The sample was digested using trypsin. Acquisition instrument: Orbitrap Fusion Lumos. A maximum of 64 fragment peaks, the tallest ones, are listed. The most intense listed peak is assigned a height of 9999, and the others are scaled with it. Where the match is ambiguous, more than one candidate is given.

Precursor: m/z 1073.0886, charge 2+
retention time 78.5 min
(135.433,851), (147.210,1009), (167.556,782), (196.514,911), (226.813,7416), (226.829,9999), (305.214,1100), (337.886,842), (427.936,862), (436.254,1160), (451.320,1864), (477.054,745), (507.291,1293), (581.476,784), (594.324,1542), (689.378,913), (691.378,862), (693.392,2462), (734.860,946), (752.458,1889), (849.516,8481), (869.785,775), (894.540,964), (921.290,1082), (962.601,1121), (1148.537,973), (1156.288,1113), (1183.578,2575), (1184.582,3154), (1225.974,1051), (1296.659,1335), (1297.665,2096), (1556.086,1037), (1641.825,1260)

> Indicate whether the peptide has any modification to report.
Yes. Present: a TMTpro tag on the N-terminus and a TMTpro tag on K15.

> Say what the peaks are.
849.516: y5, 1184.582: b9 isotope, 1183.578: b9, 693.392: b4, 1297.665: b10 isotope, 752.458: y4, 451.320: y1, 594.324: b3, 1296.659: b10, 507.291: b2, 436.254: b1, 962.601: y6, 305.214: cleaved tag

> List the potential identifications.
[TMTpro]-MASVSSGMQLPPGFK[TMTpro]
How sure: confident

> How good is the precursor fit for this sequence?
We calculate m/z 1073.0882, so the error is +0.3 ppm.

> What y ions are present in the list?
y1, y4, y5 and y6.

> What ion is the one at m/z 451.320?
m/z 451.320: y1, the last residue (K), charge 1+.